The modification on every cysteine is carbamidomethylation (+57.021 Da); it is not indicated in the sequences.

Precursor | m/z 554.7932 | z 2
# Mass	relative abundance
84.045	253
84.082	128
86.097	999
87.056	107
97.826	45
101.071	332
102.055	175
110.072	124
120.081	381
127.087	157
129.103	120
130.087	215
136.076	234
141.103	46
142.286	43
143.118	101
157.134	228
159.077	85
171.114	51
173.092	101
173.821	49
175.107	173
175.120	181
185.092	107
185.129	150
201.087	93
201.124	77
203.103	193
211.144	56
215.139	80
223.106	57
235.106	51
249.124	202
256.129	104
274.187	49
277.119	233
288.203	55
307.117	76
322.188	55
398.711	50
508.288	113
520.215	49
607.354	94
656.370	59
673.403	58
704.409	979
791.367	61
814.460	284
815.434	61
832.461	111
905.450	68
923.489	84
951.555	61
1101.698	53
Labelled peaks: y1 175.120 | y2 322.188 | y4 508.288 | y5 607.354 | y6 704.409 | y7 832.461 | b2 277.119 | y7-H2O 814.460 | y7-NH3 815.434 | a2 249.124 | E-H2O immonium 84.045 | Q immonium 101.071 | E immonium 102.055 | F immonium 120.081
Match: FEQPVSVFR - almost certain, 99%
Mods: none; Formula: C52H77N13O14; Calculated monoisotopic mass: 1107.5713 Da; Error: +0.5 ppm; Explained intensity: 42%

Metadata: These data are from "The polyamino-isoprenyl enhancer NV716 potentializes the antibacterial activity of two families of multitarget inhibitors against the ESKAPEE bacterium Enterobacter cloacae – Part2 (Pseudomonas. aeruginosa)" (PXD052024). The analysed material came from Pseudomonas aeruginosa BWHPSA046. Recorded for this sample: strain: PAO1; material: total cell lysate; extract: streptavidin enrichment of desthiobiotin-clicked proteins. Proteins were cut into peptides with trypsin. The mass spectrometer was Q Exactive Plus. Fragment m/z values are singly charged equivalents where a charge could be assigned, and as recorded otherwise.